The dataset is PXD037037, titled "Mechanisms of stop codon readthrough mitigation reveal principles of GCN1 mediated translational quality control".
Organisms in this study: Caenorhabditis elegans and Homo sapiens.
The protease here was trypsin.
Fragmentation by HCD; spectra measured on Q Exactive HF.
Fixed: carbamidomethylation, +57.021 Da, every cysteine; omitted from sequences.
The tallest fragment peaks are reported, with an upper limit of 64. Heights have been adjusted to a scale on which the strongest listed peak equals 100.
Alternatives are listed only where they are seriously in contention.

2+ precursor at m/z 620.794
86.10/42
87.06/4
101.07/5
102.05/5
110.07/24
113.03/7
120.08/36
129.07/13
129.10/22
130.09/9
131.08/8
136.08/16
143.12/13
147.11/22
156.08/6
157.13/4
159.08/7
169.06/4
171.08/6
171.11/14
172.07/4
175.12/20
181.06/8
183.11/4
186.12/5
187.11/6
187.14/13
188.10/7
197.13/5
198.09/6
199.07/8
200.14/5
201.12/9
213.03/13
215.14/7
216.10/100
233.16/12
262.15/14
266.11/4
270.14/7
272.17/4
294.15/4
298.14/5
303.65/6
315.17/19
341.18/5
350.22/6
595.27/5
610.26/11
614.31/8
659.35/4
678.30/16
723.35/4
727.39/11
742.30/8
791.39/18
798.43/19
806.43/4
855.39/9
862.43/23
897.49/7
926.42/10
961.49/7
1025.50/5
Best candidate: TNVALM(+15.99)CM(+15.99)LR (prob. 0.99)
Molecular formula: C49H89N15O16S3 | Theoretical neutral mass: 1239.5774 Da | Order taken from the database: T1-N2, C7-L9
Identified fragments:
86.10/42 imm. L/I
87.06/4 imm. N
101.07/5 unassigned
102.05/5 unassigned
110.07/24 unassigned
113.03/7 unassigned
120.08/36 unassigned
129.07/13 unassigned
129.10/22 unassigned
130.09/9 unassigned
131.08/8 unassigned
136.08/16 unassigned
143.12/13 unassigned
147.11/22 unassigned
156.08/6 unassigned
157.13/4 unassigned
159.08/7 unassigned
169.06/4 unassigned
171.08/6 unassigned
171.11/14 unassigned
172.07/4 unassigned
175.12/20 y1
181.06/8 unassigned
183.11/4 unassigned
186.12/5 unassigned
187.11/6 unassigned
187.14/13 unassigned
188.10/7 a2
197.13/5 unassigned
198.09/6 b2-18
199.07/8 b2-17
200.14/5 unassigned
201.12/9 unassigned
213.03/13 unassigned
215.14/7 unassigned
216.10/100 b2
233.16/12 unassigned
262.15/14 unassigned
266.11/4 unassigned
270.14/7 unassigned
272.17/4 unassigned
294.15/4 unassigned
298.14/5 b3-17
303.65/6 unassigned
315.17/19 b3
341.18/5 unassigned
350.22/6 unassigned
595.27/5 y4
610.26/11 unassigned
614.31/8 unassigned
659.35/4 unassigned
678.30/16 y5-64
723.35/4 unassigned
727.39/11 unassigned
742.30/8 y5
791.39/18 y6-64
798.43/19 unassigned
806.43/4 unassigned
855.39/9 y6
862.43/23 y7-64
897.49/7 unassigned
926.42/10 y7
961.49/7 y8-64
1025.50/5 y8